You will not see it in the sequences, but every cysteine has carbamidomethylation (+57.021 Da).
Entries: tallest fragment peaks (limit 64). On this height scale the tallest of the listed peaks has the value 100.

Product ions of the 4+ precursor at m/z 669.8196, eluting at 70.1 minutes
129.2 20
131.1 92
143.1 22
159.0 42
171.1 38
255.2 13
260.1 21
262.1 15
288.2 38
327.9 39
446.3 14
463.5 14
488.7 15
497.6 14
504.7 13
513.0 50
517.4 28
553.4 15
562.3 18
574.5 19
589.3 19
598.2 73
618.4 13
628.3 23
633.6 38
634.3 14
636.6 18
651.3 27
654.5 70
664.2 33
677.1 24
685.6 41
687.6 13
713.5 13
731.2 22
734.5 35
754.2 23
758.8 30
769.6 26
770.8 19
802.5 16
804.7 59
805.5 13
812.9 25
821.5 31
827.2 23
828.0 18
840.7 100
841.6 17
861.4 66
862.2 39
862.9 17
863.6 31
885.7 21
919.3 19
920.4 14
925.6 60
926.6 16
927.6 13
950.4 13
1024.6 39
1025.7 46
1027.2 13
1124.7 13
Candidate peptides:
1. SAGGMEDMKGDMGGSAAVVGTLHALASR 99%
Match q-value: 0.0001 | Organism: Methylorubrum extorquens | Neutral mass: 2675.249 Da
Ions assigned:
129.2 20 ?
131.1 92 a2
143.1 22 ?
159.0 42 b2
171.1 38 ?
255.2 13 ?
260.1 21 ?
262.1 15 y2
288.2 38 ?
327.9 39 y6(2+)
446.3 14 y4
463.5 14 y9(2+)
488.7 15 ?
497.6 14 ?
504.7 13 ?
513.0 50 y10(2+)
517.4 28 y5
553.4 15 ?
562.3 18 ?
574.5 19 ?
589.3 19 ?
598.2 73 y12(2+)
618.4 13 ?
628.3 23 ?
633.6 38 y20(3+) or y13(2+)
634.3 14 b13(2+)
636.6 18 ?
651.3 27 ?
654.5 70 y6
664.2 33 ?
677.1 24 y14(2+)
685.6 41 ?
687.6 13 ?
713.5 13 ?
731.2 22 ?
734.5 35 ?
754.2 23 ?
758.8 30 y23(3+)
769.6 26 ?
770.8 19 ?
802.5 16 ?
804.7 59 ?
805.5 13 ?
812.9 25 ?
821.5 31 y25(3+)
827.2 23 b18(2+)
828.0 18 ?
840.7 100 ?
841.6 17 ?
861.4 66 ?
862.2 39 ?
862.9 17 ?
863.6 31 ?
885.7 21 y19(2+)
919.3 19 ?
920.4 14 ?
925.6 60 y9
926.6 16 y9 13C
927.6 13 ?
950.4 13 ?
1024.6 39 y10
1025.7 46 ?
1027.2 13 ?
1124.7 13 ?

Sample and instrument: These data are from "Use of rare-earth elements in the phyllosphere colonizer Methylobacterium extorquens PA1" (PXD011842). Species: Methylorubrum extorquens PA1. Recorded for this sample: strain: PA1; material: bacterial cells; setting: in planta (Arabidopsis thaliana phyllosphere). Proteolysis was carried out with trypsin. Acquisition details: instrument Orbitrap Fusion, fragmentation HCD. The fragment scans are low resolution (about ±0.5 m/z).